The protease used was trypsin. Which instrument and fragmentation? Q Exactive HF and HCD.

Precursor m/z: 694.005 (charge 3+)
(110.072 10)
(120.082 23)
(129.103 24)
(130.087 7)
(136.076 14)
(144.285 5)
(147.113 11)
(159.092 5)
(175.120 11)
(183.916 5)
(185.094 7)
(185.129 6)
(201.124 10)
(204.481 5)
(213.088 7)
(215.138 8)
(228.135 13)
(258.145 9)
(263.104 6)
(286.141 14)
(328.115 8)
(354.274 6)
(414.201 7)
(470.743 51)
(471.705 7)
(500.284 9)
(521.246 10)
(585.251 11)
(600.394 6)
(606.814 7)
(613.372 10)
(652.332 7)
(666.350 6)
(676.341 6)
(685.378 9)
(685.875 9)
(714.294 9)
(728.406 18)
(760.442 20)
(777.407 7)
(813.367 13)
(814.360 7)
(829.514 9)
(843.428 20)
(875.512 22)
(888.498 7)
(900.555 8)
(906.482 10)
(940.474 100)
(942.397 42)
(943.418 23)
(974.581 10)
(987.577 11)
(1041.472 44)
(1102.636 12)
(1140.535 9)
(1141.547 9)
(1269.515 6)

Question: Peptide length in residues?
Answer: Number of residues: 18.

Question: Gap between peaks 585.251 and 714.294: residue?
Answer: The step is 129.043; glutamate (E) has residue mass 129.043 and matches it.

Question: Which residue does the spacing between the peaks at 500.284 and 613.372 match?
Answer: With a residue mass of 113.084, leucine or isoleucine (L/I) matches the gap of 113.088.

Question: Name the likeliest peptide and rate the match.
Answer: TC(cam)SHVEVEVVPDDIERPV
Probability correct: 0.99

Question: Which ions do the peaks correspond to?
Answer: y2 (215.14), y4 (500.28), y5 (613.37), y6 (728.41), y7 (843.43), y8 (940.47), y8^2 (470.74), b5 (585.25), b6 (714.29), b7 (813.37), b8 (942.40), b8^2 (471.71), b9 (1041.47), b9^2 (521.25), b10 (1140.54), PD-CO internal (185.09), PD internal (213.09), PDD internal (328.12), imm. H (110.07), b10 M+1 (1141.55)